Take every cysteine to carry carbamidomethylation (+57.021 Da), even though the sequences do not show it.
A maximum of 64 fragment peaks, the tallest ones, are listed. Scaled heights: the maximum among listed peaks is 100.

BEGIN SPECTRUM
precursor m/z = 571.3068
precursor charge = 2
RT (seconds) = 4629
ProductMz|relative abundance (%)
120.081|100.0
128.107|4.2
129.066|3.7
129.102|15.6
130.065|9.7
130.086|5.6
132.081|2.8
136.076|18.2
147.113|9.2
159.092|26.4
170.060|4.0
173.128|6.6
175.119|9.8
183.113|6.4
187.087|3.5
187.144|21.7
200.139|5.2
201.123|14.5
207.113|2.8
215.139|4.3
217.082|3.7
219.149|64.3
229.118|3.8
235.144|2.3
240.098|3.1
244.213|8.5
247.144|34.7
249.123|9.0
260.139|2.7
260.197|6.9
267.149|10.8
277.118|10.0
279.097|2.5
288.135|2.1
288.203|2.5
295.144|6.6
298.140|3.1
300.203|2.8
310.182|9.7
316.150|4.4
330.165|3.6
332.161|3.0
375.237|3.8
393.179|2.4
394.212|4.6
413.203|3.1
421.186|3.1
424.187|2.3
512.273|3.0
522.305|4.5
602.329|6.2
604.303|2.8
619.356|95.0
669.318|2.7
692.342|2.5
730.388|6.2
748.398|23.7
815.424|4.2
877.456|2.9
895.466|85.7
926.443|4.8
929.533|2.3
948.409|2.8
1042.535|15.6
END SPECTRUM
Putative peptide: VFFEPFSIR (prob. 99%)
Molecular formula: C57H80N12O13
Theoretical neutral mass: 1140.5968 Da
Share of listed intensity explained: 71%
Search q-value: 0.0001
From protein: Alcohol dehydrogenase, putative (EHI_166490, C4M7F5)
Species: Entamoeba histolytica
Neutral mass: 1140.599 Da
Stretches of unproven order: none
Labelled peaks:
m/z 120.081: immonium F
m/z 173.128: SI-CO internal
m/z 175.119: y1+
m/z 183.113: SI-H2O internal
m/z 201.123: SI internal
m/z 219.149: a2+
m/z 247.144: b2+
m/z 249.123: FE-CO internal
m/z 267.149: FF-CO internal
m/z 277.118: FE internal
m/z 288.203: y2+
m/z 295.144: FF internal
m/z 310.182: y5++
m/z 332.161: PFS internal
m/z 375.237: y3+
m/z 394.212: b3+
m/z 424.187: FFE internal
m/z 522.305: y4+
m/z 602.329: y5-NH3+
m/z 619.356: y5+
m/z 730.388: y6-H2O+
m/z 748.398: y6+
m/z 877.456: y7-H2O+
m/z 895.466: y7+
m/z 1042.535: y8+

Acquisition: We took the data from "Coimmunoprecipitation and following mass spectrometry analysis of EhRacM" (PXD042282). Sample origin: Entamoeba histolytica HM-1:IMSS. Recorded for this sample: strain: HM-1:IMSS; material: trophozoites; genotype: empty vector (pEhEx-HA mock); treatment: DSP crosslinking; medium: BIS medium; extract: anti-HA co-immunoprecipitation eluate. Cleavage enzyme: trypsin. Instrument: Orbitrap Fusion Lumos.